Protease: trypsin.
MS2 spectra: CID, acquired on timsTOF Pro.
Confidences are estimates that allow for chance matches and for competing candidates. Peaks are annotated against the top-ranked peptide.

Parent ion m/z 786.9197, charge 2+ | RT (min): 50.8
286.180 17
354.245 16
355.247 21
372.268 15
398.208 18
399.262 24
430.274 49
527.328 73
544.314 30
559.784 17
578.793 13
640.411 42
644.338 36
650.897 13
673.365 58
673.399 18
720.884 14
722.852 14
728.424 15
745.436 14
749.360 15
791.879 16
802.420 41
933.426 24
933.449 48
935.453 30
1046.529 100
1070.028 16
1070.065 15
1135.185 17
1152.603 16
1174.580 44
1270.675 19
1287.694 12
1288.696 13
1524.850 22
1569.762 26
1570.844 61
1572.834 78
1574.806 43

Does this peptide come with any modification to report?
Negative.

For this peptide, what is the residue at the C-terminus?
It is lysine (K).

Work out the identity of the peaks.
430.27 = y4, 544.31 = y5, 673.37 = y6, 933.43 = y8, 1046.53 = y9, 1174.58 = y10, 1287.69 = y11, 644.34 = y11++, 286.18 = b3, 399.26 = b4, 527.33 = b5, 640.41 = b6, 578.79 = y10-H2O++, 398.21 = int NPVS, 1288.70 = y11 M+1

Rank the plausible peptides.
TALLQIMEENPVSK
Assignment confidence: 99%
Next best: none in contention